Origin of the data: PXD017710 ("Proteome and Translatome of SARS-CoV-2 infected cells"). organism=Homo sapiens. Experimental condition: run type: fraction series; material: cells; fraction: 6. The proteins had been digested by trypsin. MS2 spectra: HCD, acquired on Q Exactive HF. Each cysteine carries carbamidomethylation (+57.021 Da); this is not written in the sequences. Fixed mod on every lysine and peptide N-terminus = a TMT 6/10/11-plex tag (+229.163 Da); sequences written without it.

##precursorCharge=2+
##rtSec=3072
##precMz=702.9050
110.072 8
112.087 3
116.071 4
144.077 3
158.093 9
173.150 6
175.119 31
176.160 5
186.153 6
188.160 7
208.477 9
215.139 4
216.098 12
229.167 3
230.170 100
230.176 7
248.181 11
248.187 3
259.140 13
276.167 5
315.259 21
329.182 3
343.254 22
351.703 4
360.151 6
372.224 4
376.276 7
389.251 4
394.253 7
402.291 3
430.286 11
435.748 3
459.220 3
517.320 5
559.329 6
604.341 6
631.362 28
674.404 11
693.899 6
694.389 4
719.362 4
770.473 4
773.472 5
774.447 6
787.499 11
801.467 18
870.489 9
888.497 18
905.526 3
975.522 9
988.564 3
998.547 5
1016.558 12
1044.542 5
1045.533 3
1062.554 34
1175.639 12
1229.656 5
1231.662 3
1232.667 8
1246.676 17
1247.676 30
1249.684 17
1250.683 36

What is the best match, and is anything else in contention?
LSSNAVSQITR (confidence 0.99)

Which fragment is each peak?
175.119: y1, 276.167: y2, 389.251: y3, 604.341: y5, 774.447: y7, 975.522: y9, 1062.554: y10, 343.254: b1, 430.286: b2, 517.320: b3, 631.362: b4, 801.467: b6, 888.497: b7, 1016.558: b8, 158.093: y1-NH3, 259.140: y2-NH3, 372.224: y3-NH3, 435.748: y8-H2O²⁺, 1044.542: y10-H2O, 1045.533: y10-NH3, 870.489: b7-H2O, 998.547: b8-H2O, 315.259: a1, 402.291: a2, 773.472: a6, 988.564: a8, 693.899: prec-H2O²⁺, 694.389: prec-NH3²⁺, 215.139: int. IT, 216.098: int. SQ, 329.182: int. SQI, 360.151: int. SSNA, 112.087: immonium R-NH3, 230.170: tag ion

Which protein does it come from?
ATP-dependent RNA helicase DDX50 (DDX50, Q9BQ39), residues 612 to 622.